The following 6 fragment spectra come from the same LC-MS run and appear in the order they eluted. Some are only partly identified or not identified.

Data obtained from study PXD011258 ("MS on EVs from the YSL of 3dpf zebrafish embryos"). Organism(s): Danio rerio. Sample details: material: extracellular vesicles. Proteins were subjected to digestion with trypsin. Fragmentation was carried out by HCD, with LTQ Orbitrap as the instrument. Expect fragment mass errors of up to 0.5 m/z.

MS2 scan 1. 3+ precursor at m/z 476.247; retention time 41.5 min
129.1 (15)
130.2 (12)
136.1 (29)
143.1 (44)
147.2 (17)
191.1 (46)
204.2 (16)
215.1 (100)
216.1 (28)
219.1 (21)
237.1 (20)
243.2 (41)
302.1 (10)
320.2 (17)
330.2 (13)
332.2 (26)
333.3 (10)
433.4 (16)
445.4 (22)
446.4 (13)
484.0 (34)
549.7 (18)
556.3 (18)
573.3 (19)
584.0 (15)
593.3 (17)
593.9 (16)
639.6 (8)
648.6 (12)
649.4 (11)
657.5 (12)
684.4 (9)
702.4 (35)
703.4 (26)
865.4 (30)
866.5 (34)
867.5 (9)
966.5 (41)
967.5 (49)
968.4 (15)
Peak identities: 147.2 y1, 332.2 y2, 445.4 y3, 573.3 y4, 702.4 y5, 865.4 y6, 433.4 y6 2+, 966.5 y7, 484.0 y7 2+, 549.7 y8 2+, 593.3 y9 2+, 657.5 y10 2+, 243.2 b2, 330.2 b3, 129.1 y1-H2O, 556.3 y4-NH3, 684.4 y5-H2O, 215.1 a2, 302.1 a3, 136.1 imm Y
First choice: LESMTYEQLK[+57.0215]K (0.75)
Measured neutral mass: 1425.719 Da

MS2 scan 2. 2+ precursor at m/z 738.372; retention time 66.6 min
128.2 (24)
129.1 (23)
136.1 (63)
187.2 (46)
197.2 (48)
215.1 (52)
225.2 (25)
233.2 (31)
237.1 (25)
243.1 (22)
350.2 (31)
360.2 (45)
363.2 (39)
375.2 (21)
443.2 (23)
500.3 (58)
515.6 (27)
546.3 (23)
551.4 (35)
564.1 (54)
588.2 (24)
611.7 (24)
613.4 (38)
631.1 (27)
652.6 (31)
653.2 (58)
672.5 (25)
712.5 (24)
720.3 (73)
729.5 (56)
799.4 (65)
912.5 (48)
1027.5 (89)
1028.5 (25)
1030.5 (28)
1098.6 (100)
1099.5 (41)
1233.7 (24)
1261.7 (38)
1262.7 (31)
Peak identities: 363.2 y3, 500.3 y4, 613.4 y5, 712.5 y6, 799.4 y7, 912.5 y8, 1027.5 y9, 1098.6 y10, 1261.7 y11, 215.1 b2, 564.1 b5, 197.2 b2-H2O, 360.2 b3-H2O, 546.3 b5-H2O, 187.2 a2, 350.2 a3, 729.5 precursor-H2O 2+, 136.1 imm Y, 1028.5 y9 M+1, 1099.5 y10 M+1, 1262.7 y11 M+1
First choice: [+42.0106]-ATYADLSVLHSEK (0.60)
Measured neutral mass: 1474.729 Da

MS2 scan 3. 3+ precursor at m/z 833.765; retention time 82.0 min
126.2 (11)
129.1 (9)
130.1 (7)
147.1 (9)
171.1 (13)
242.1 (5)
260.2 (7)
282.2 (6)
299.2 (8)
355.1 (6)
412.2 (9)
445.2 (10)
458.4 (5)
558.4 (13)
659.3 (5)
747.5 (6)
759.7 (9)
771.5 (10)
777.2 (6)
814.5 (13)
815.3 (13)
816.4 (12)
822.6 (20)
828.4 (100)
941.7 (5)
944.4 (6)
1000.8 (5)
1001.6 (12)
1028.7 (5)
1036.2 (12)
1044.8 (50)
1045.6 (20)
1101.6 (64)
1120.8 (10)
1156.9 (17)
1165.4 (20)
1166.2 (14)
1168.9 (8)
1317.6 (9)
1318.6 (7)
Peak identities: 147.1 y1, 260.2 y2, 445.2 y4, 458.4 y8 2+, 558.4 y10 2+, 1317.6 y12, 659.3 y12 2+, 759.7 y14 2+, 944.4 y17 2+, 1000.8 y18 2+, 1044.8 y19 2+, 1101.6 y20 2+, 1165.4 y21 2+, 777.2 y21 3+, 171.1 b1, 299.2 b2, 412.2 b3, 1120.8 b20 2+, 747.5 b20 3+, 129.1 y1-H2O, 242.1 y2-H2O, 814.5 y15-H2O 2+, 282.2 b2-NH3, 1318.6 y12 M+1
First choice: [+42.0106]-KQISNLQQSISDAEQRGENALK (0.90)
Bonds covered: 12 of 21
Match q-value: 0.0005
Measured neutral mass: 2498.273 Da
Residues whose order the peaks leave open: L6-Q8, S9-I10, S11-D12, A13-E14, Q15-E18, N19-A20

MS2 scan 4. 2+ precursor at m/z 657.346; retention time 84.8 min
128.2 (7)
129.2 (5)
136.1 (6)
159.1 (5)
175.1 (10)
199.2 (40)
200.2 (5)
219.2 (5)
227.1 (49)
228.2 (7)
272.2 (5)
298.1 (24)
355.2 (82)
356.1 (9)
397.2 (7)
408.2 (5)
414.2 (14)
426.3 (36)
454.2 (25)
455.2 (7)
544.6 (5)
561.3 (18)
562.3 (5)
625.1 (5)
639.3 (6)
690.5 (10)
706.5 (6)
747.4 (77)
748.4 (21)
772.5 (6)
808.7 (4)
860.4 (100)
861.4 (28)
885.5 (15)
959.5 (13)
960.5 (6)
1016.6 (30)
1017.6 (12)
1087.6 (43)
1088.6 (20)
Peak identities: 175.1 y1, 414.2 y4, 561.3 y5, 690.5 y6, 747.4 y7, 860.4 y8, 959.5 y9, 1016.6 y10, 1087.6 y11, 227.1 b2, 298.1 b3, 355.2 b4, 454.2 b5, 397.2 y4-NH3, 199.2 a2, 426.3 a5, 356.1 b4 M+1, 455.2 b5 M+1, 562.3 y5 M+1, 748.4 y7 M+1, 861.4 y8 M+1, 960.5 y9 M+1, 1017.6 y10 M+1, 1088.6 y11 M+1
First choice: [+26.0157]-AEAGVLGEFPAAR (0.85)
Bonds covered: 9 of 12
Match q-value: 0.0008
Measured neutral mass: 1312.677 Da
Residues whose order the peaks leave open: A1-E2, P10-A12

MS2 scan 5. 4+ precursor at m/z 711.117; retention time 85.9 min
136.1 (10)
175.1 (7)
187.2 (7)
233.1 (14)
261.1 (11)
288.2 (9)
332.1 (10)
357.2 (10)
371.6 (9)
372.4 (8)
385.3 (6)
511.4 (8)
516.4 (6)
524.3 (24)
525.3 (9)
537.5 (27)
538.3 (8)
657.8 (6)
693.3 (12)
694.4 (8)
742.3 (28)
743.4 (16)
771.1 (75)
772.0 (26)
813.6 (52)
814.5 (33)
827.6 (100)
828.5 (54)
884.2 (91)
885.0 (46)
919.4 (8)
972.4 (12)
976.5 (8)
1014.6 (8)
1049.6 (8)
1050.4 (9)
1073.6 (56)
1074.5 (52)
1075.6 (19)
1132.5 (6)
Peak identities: 175.1 y1, 288.2 y2, 385.3 y3, 516.4 y4, 742.3 y6, 813.6 y7, 976.5 y8, 1073.6 y9, 537.5 y9 2+, 771.1 b13 2+, 827.6 b14 2+, 884.2 b15 2+, 1049.6 b18 2+, 136.1 imm Y, 743.4 y6 M+1, 814.5 y7 M+1
First choice: RPEVVSEQSREENLIPYAPEMPIR selected as M+2 (0.90)
Bonds covered: 10 of 23
Measured neutral mass: 2840.439 Da (M+2 peak)
Residues whose order the peaks leave open: R1-N13, P19-E20

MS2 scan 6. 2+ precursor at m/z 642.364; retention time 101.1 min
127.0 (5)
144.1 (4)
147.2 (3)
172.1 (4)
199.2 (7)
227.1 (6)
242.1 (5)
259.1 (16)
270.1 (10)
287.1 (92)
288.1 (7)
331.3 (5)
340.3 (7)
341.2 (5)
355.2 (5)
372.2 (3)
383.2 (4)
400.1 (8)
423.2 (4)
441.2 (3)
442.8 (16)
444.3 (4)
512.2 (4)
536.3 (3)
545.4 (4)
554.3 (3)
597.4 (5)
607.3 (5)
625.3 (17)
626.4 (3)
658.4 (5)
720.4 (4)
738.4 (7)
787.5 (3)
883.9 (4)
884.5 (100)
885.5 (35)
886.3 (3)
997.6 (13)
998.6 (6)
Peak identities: 147.2 y1, 331.3 y3, 444.3 y4, 545.4 y5, 658.4 y6, 787.5 y7, 884.5 y8, 442.8 y8 2+, 997.6 y9, 172.1 b1, 287.1 b2, 400.1 b3, 242.1 y2-H2O, 270.1 b2-NH3, 383.2 b3-NH3, 144.1 a1, 259.1 a2, 372.2 a3, 885.5 y8 M+1, 998.6 y9 M+1
First choice: [+57.0215]-NDIPEITLALK (0.80); alternatively ND[+57.0215]IPEITLALK (0.05)
The fragments leave the site open.
Measured neutral mass: 1282.713 Da